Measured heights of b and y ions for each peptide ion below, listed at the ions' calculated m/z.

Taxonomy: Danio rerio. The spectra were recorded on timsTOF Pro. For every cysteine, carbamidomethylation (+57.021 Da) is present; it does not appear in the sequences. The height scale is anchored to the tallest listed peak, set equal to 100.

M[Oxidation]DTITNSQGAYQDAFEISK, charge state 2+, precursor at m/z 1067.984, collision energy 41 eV
234.145 21 y2
263.070 100 b2
347.229 68 y3
364.117 26 b3
476.271 33 y4
477.201 33 b4
578.249 35 b5
623.340 11 y5
692.292 34 b6
694.377 24 y6
779.324 59 b7
809.404 45 y7
907.383 53 b8
937.463 51 y8
964.404 11 b9
1035.441 18 b10
1100.526 38 y9
1171.563 29 y10
1228.584 22 y11
1512.627 9 b14

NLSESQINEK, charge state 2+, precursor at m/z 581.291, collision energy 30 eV
228.134 70 b2
276.155 34 y2
315.166 94 b3
390.198 46 y3
503.282 39 y4
631.341 53 y5
659.299 14 b6
718.373 100 y6
847.416 50 y7
934.448 56 y8
1015.469 9 b9
1047.532 11 y9

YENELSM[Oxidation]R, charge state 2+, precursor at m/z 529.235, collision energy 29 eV
293.113 88 b2
407.156 83 b3
522.270 71 y4
536.199 61 b4
651.313 100 y5
765.356 58 y6
894.399 46 y7

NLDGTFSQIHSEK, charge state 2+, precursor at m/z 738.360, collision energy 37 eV
276.155 11 y2
343.161 77 b3
363.187 32 y3
400.183 29 b4
500.246 71 y4
501.230 21 b5
613.330 67 y5
735.331 46 b7
741.389 27 y6
828.421 73 y7
975.489 100 y8
976.473 29 b9
1076.537 20 y9
1133.559 25 y10
1248.585 37 y11

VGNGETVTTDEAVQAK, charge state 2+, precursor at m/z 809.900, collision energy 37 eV
445.277 51 y4
457.204 20 b5
516.314 22 y5
645.357 100 y6
657.320 51 b7
760.384 88 y7
861.431 18 y8
962.479 39 y9
974.443 67 b10
1061.547 100 y10

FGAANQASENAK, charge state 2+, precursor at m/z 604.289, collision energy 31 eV
276.134 94 b3
461.214 35 b5
461.235 47 y4
548.267 36 y5
589.273 30 b6
619.305 47 y6
747.342 45 b8
747.363 48 y7
861.406 64 y8
932.443 76 y9
1003.480 14 y10
1060.502 100 y11

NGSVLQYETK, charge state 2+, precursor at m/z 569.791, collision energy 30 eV
248.160 17 y2
259.104 20 b3
358.172 29 b4
377.203 20 y3
471.256 18 b5
540.266 100 y4
599.315 12 b6
668.325 39 y5
781.409 100 y6
880.477 42 y7
891.421 5 b8
967.509 5 y8
992.468 17 b9
1024.531 4 y9

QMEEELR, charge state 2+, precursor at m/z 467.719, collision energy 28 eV
260.106 10 b2
288.203 28 y2
417.246 36 y3
546.288 74 y4
647.234 4 b5
675.331 100 y5
806.371 23 y6

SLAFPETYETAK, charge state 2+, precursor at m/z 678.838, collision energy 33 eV
201.123 40 b2
272.160 100 b3
319.198 13 y3
419.229 89 b4
448.240 40 y4
712.351 11 y6
841.394 10 y7
938.447 92 y8
1085.515 49 y9
1156.552 25 y10

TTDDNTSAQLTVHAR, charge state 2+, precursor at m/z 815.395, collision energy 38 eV
246.156 42 y2
318.130 37 b3
383.215 59 y3
433.157 61 b4
482.283 66 y4
547.199 42 b5
583.331 100 y5
648.247 32 b6
696.415 95 y6
735.279 35 b7
806.316 14 b8
824.474 59 y7
895.511 34 y8
934.375 20 b9
982.543 36 y9
1047.459 9 b10
1083.591 7 y10
1148.507 30 b11
1197.633 14 y11
1312.660 26 y12
1455.671 7 b14

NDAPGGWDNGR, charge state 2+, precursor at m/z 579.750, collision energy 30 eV
346.183 98 y3
398.167 75 b4
461.210 41 y4
647.290 100 y5
704.311 84 y6
761.333 41 y7
858.385 71 y8
929.422 96 y9

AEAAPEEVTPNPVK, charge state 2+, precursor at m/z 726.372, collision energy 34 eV
272.124 100 b3
343.161 53 b4
343.234 45 y3
457.277 29 y4
554.330 60 y5
569.257 12 b6
655.377 79 y6
698.299 7 b7
754.446 8 y7
797.368 60 b8
883.488 31 y8
1012.531 17 y9
1109.511 21 b11
1109.584 67 y10
1180.621 17 y11

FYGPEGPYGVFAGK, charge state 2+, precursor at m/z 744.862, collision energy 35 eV
204.134 10 y2
275.171 22 y3
311.139 52 b2
368.160 100 b3
422.240 10 y4
578.330 25 y6
594.256 10 b5
748.330 14 b7
838.446 42 y8
895.467 55 y9
1024.510 52 y10
1067.483 10 b10
1121.563 10 y11
1178.584 11 y12

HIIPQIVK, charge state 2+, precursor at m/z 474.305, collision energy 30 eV
246.181 38 y2
251.150 100 b2
359.265 47 y3
364.234 100 b3
461.287 47 b4
487.324 56 y4
584.377 89 y5
589.346 85 b5
697.461 34 y6
702.430 39 b6
801.498 21 b7
810.545 43 y7